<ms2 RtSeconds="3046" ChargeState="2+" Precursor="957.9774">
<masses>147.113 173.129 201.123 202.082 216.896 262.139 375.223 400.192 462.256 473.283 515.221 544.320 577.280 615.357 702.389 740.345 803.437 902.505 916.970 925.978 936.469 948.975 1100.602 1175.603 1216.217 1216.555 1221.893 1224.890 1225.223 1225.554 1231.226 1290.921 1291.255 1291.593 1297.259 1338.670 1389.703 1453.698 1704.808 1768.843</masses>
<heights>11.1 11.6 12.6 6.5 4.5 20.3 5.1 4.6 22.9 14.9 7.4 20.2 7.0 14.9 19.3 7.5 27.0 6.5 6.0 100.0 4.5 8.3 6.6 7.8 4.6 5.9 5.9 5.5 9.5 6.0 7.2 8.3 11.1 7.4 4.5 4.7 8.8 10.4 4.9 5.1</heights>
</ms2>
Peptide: TVVTVREGM[+15.9949]SVYDSLDK
Confidence in the match: probable
Not ruled out: none in contention
Modifications: oxidation on M9
Chemical formula: C81H135N21O30S
Precursor error: -0.1 ppm
Share of listed intensity explained: 52%
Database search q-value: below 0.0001
Protein: Serine/threonine-protein kinase A-Raf (Araf, P04627)
Species: Mus musculus
Precursor neutral mass: 1913.940 Da
Order not shown by the fragments: T1-V2, V3-V11
Annotation:
* 925.978 = precursor-CH4SO++
* 462.256 = y_4
* 262.139 = y_2
* 201.123 = b_2
* 173.129 = a_2
* 147.113 = y_1
* 1453.698 = b_13
* 1389.703 = b_13-CH4SO
* 948.975 = precursor-H2O++
* 1175.603 = b_11
* 740.345 = y_6
* 577.280 = y_5
* 375.223 = y_3
* 1768.843 = b_16
* 1338.670 = b_12

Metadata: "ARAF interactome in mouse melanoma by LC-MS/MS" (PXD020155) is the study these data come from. The sample comes from Mus musculus. Experimental condition: strain: NRAS-mutated mouse melanoma cells; material: cultured melanoma cells; medium: HAM F-12 with 10% fetal bovine serum; extract: anti-ARAF immunoprecipitation, on-bead tryptic digest. Digestion was done with trypsin. Note that the data were acquired on Q Exactive HF-X with HCD fragmentation.